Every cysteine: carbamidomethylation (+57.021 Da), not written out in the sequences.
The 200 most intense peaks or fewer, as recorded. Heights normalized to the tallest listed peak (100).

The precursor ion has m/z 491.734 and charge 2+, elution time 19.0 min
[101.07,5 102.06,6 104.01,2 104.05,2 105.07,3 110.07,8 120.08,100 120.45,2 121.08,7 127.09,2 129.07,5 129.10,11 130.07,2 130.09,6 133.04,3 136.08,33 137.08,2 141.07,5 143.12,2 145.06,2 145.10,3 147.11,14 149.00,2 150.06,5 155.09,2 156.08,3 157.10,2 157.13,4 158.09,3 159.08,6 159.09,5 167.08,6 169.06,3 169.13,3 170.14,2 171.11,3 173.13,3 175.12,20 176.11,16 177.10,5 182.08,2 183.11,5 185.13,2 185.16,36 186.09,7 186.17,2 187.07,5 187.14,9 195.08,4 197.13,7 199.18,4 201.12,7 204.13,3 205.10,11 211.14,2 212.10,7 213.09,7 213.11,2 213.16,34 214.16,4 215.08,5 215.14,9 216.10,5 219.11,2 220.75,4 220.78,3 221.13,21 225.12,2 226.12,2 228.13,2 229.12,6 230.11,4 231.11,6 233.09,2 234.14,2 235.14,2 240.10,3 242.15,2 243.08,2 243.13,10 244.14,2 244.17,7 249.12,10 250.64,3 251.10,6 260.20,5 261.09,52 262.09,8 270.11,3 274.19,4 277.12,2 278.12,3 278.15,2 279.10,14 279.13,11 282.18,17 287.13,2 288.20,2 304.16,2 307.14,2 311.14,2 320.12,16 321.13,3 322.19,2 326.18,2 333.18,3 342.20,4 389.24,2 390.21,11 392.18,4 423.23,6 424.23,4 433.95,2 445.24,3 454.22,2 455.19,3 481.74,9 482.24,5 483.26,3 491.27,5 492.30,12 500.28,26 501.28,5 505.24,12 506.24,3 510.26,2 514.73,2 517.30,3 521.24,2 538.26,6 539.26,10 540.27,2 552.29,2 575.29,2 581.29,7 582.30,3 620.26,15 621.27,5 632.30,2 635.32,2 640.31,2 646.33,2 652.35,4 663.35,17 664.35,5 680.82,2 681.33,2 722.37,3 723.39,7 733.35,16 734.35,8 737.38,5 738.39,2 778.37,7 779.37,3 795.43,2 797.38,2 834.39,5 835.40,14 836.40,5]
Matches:
1. FGDYPVER: confident, 98%
PTMs: none
Formula: C45H63N11O14
Intensity explained: 28%
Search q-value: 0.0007
Neutral mass: 981.453 Da
Peak labels: 102.06 immonium E; 120.08 immonium F; 121.08 immonium F isotope; 136.08 immonium Y; 137.08 immonium Y isotope; 158.09 y1-NH3; 175.12 y1; 177.10 a2; 205.10 b2; 250.64 y4^2; 287.13 y2-NH3; 304.16 y2; 320.12 b3; 321.13 b3 isotope; 483.26 y4-NH3; 500.28 y4; 501.28 y4 isotope; 663.35 y5; 664.35 y5 isotope; 778.37 y6; 835.40 y7; 836.40 y7 isotope

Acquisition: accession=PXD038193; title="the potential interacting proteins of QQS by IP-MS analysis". Source organism: Arabidopsis thaliana. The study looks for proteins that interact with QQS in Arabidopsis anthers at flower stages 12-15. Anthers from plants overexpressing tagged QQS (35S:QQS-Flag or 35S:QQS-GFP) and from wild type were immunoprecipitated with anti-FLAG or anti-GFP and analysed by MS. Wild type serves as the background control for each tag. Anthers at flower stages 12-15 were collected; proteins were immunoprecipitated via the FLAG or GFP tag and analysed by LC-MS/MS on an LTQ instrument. The sample: material: anthers; time: flower stage 12-15; genotype: QQS overexpression (35S:QQS-GFP); extract: anti-GFP immunoprecipitation. Protease: trypsin. These are HCD spectra acquired on LTQ.